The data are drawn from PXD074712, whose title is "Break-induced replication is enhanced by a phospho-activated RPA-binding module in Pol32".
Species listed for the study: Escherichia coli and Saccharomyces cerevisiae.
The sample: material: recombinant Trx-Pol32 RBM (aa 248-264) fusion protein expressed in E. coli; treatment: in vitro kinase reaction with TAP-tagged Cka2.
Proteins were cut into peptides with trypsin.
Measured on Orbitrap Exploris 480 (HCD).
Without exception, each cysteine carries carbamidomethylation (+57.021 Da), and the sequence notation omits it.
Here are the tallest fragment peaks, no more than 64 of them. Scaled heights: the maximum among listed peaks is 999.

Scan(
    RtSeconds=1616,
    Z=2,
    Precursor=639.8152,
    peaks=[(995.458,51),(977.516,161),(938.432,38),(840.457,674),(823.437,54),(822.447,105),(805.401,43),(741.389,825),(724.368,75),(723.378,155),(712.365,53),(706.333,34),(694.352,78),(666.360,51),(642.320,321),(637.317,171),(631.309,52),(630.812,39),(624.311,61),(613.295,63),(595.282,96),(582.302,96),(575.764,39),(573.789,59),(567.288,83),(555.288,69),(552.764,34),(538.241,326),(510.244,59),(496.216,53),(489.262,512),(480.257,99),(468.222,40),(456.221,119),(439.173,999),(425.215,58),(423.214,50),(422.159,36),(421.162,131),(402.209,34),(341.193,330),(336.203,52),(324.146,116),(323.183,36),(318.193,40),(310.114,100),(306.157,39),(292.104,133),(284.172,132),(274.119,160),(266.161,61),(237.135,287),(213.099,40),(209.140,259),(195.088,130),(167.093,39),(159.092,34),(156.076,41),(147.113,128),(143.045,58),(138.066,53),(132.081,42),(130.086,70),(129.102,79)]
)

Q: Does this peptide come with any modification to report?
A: No, nothing to report.

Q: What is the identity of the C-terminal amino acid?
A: K = lysine.

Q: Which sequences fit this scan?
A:
- DWHVVSVDGHK (prob. 0.99)

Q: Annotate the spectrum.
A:
b_3: 439.173
y_7: 741.389
y_8: 840.457
y_9^2: 489.262
y_3: 341.193
b_4: 538.241
y_6: 642.320
int. HV: 237.135
int. HV-CO: 209.140
y_9: 977.516
a_2: 274.119
y_7-H2O: 723.378
y_2: 284.172
b_3-H2O: 421.162
int. GH: 195.088
y_1: 147.113
y_4: 456.221
int. WH: 324.146
y_8-H2O: 822.447
int. DGH: 310.114
y_9-H2O^2: 480.257
y_10^2: 582.302
y_1-H2O: 129.102
y_7-NH3: 724.368
y_1-NH3: 130.086
y_5: 555.288
y_6-H2O: 624.311
y_2-H2O: 266.161
a_4: 510.244
y_10-NH3^2: 573.789
y_8-NH3: 823.437
int. HVV: 336.203
precursor-H2O^2 M+1: 631.309
b_9: 995.458
int. WHV: 423.214
b_7-H2O: 805.401
int. GH-CO: 167.093
precursor-H2O^2: 630.812
b_8: 938.432
y_3-H2O: 323.183
b_6-H2O: 706.333
W immonium: 159.092

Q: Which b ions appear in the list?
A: b3, b4, b8 and b9.

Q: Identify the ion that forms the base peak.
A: The annotation at m/z 439.173 is b_3, which stands for the first 3 residues (DWH), charge 1+.

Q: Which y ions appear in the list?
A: y1, y2, y3, y4, y5, y6, y7, y8, y9 and y10.